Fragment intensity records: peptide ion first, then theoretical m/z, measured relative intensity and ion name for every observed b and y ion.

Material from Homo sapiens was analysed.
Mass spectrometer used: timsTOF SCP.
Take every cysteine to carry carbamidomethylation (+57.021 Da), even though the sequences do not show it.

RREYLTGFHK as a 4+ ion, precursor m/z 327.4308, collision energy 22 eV
284.172[875][y2] 303.161[1000][b4++] 351.700[78][y6++] 359.703[672][b5++] 431.240[492][y3]
438.738[781][b7++] 488.262[297][y4] 589.309[859][y5]

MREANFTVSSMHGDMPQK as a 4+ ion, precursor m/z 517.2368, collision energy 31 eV
372.224[707][y3] 375.174[263][b6++] 406.690[1000][y7++] 417.191[323][b3] 472.210[788][y8++]
488.229[586][b4] 503.265[606][y4] 515.726[995][y9++] 559.242[247][y10++] 602.271[697][b5]
608.776[707][y11++] 749.340[394][b6] 812.372[313][y7]

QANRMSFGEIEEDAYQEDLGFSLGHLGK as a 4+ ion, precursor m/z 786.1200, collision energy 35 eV
446.708[763][b8++] 458.256[796][y9++] 511.230[559][b9++] 511.299[665][y5] 572.311[349][y11++]
624.383[546][y6] 700.862[480][y13++] 858.483[665][y8] 915.505[487][y9] 939.947[362][y17++]
1004.468[1000][y18++] 1028.589[428][y10] 1263.579[428][b11]

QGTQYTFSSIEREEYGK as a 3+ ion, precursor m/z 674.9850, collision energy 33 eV
287.135[922][b3] 367.198[407][y3] 391.196[340][y6++] 415.194[609][b4] 455.717[327][y7++]
496.240[162][y4] 512.259[360][y8++] 555.775[354][y9++] 578.257[316][b5] 599.291[488][y10++]
672.825[283][y11++] 679.305[202][b6] 699.836[242][b12++] 723.349[1000][y12++] 764.357[138][b13++]
781.384[249][y6] 804.881[741][y13++] 868.910[360][y14++] 910.410[246][b15++] 910.427[293][y7]
919.434[145][y15++] 938.921[306][b16++] 947.945[232][y16++] 1023.511[222][y8] 1110.543[219][y9]
1197.575[64][y10] 1242.564[104][b11] 1344.643[145][y11]

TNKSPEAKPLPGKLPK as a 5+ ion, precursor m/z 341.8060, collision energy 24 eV
357.250[987][y3] 431.225[857][b4] 542.366[727][y5] 582.325[1000][b11++] 639.419[559][y6]
752.503[688][y7]

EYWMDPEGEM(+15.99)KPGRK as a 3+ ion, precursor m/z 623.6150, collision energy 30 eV
293.113[196][b2] 457.288[366][y4] 459.745[328][y8++] 479.193[275][b3] 524.266[366][y9++]
572.793[639][y10++] 585.383[149][y5] 630.306[264][y11++] 695.826[1000][y12++] 725.260[99][b5]
788.866[391][y13++] 861.461[226][y7] 918.483[160][y8]

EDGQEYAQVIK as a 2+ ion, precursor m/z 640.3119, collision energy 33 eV
245.077[324][b2] 260.197[667][y2] 359.265[250][y3] 430.157[486][b4] 487.324[579][y4]
558.361[667][y5] 559.199[333][b5] 721.424[1000][y6] 722.263[51][b6] 793.300[204][b7]
850.467[407][y7] 921.358[315][b8] 978.525[250][y8] 1020.427[338][b9] 1035.547[338][y9]
1133.511[245][b10] 1150.574[162][y10]

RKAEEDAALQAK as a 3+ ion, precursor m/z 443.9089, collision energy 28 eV
218.150[139][y2] 285.203[464][b2] 307.666[457][b5++] 346.208[749][y3] 356.240[326][b3]
358.701[543][y7++] 365.180[948][b6++] 400.698[521][b7++] 436.217[371][b8++] 459.293[1000][y4]
485.283[371][b4] 492.759[607][b9++] 530.330[479][y5] 601.367[697][y6] 614.326[577][b5]
716.394[405][y7] 729.353[375][b6] 800.390[277][b7] 845.436[187][y8] 871.427[232][b8]
974.479[210][y9] 984.511[90][b9]

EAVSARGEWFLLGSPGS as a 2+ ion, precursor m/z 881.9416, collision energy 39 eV
260.124[868][y3] 404.178[389][y5] 614.326[521][b6] 671.347[729][b7] 963.493[444][y9]
1092.536[618][y10] 1133.537[1000][b10] 1359.706[576][b12]

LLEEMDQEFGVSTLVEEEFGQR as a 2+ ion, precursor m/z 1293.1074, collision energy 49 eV
360.199[486][y3] 485.261[528][b4] 616.301[1000][b5] 859.387[655][b7] 988.429[324][b8]
993.464[296][y8] 1106.548[676][y9] 1207.595[70][y10] 1294.627[578][y11] 1450.717[134][y13]

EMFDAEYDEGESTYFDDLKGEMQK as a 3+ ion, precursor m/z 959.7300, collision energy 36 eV
261.090[977][b2] 408.159[562][b3] 523.186[961][b4] 532.258[781][y9++] 594.223[836][b5]
605.792[1000][y10++] 720.371[273][y6] 723.265[969][b6] 737.848[836][y12++] 781.364[711][y13++]
874.396[750][y15++] 886.329[445][b7] 938.917[836][y16++] 996.431[789][y17++] 1001.356[289][b8]
1063.509[711][y9] 1077.962[195][y18++] 1142.484[438][y19++] 1143.457[688][b19++] 1178.002[602][y20++]
1235.516[656][y21++] 1309.050[461][y22++]

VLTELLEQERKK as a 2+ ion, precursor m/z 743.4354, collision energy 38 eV
431.309[1000][y3] 443.250[896][b4] 556.334[365][b5] 560.352[756][y4] 688.410[843][y5]
798.461[600][b7] 817.453[139][y6] 926.519[792][b8] 930.537[626][y7] 1043.621[696][y8]
1211.663[330][b10] 1273.711[452][y10]

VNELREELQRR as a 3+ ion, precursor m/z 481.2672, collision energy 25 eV
343.161[518][b3] 456.245[80][b4] 459.279[786][y3] 550.320[884][y8++] 612.346[732][b5]
614.841[1000][y9++] 634.341[794][b10++] 671.863[893][y10++] 741.389[643][b6] 870.432[652][b7]

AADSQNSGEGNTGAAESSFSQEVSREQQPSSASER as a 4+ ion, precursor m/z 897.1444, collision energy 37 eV
345.140[459][b4] 367.177[843][y7++] 473.199[428][b5] 549.263[459][y5] 587.242[302][b6]
636.295[390][y6] 674.274[415][b7] 681.324[755][y12++] 730.858[598][y13++] 733.348[616][y7]
795.379[654][y14++] 860.338[409][b9] 861.406[384][y8] 902.925[497][y16++] 917.360[660][b10]
976.459[484][y17++] 989.465[365][y9] 1019.975[490][y18++] 1063.491[535][y19++] 1128.012[490][y20++]
1163.531[642][y21++] 1189.472[201][b13] 1234.531[1000][b25++] 1427.111[566][b28++] 1460.588[698][b16]